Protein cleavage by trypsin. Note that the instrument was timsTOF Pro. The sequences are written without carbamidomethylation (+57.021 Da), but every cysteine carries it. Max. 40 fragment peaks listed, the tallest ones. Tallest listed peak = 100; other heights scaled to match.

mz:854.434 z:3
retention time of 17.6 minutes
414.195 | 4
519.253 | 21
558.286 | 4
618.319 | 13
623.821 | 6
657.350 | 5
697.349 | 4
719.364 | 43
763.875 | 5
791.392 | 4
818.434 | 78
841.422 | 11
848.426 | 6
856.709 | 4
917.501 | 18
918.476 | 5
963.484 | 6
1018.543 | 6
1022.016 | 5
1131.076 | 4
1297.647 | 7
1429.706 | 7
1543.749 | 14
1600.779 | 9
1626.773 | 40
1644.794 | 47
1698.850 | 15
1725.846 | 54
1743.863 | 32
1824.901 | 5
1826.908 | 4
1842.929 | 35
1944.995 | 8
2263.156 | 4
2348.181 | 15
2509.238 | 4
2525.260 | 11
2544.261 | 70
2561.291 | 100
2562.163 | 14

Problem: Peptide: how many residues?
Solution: Peptide length = 24 residues.

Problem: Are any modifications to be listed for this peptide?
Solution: No modifications to list.

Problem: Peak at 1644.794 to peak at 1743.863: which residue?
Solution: The spacing of 99.069 matches valine (V), whose residue mass is 99.068.

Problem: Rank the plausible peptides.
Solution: NVSTGVVHVSSTFNNTVVTVTDQR (99%)

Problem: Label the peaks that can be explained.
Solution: 519.25 (y4); 618.32 (y5 +V); 719.36 (y6 +T); 818.43 (y7 +V); 917.50 (y8 +V); 1018.54 (y9 +T); 623.82 (y11²⁺ +NN); 697.35 (y12²⁺ +F); 791.39 (y14²⁺ +ST); 1131.08 (y21²⁺); 2348.18 (y22 +S); 558.29 (b6); 657.35 (b7 +V); 1429.71 (b14); 1543.75 (b15 +N); 1644.79 (b16 +T); 1743.86 (b17 +V); 1842.93 (b18 +V); 1022.02 (b20²⁺ +TV); 963.48 (b10-NH3); 1297.65 (b13-H2O); 1626.77 (b16-H2O); 1725.85 (b17-H2O); 1824.90 (b18-H2O); 848.43 (prec-H2O³⁺); 2561.29 (prec)

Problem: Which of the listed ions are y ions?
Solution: y4, y5, y6, y7, y8, y9, y11, y12, y14, y21 and y22.

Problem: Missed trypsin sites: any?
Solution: Missed cleavages: none.

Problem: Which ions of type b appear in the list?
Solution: b6, b7, b14, b15, b16, b17, b18 and b20.

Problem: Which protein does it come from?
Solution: Small ribosomal subunit protein uS11 (rpsK, B2UNG4), residues 69 to 92.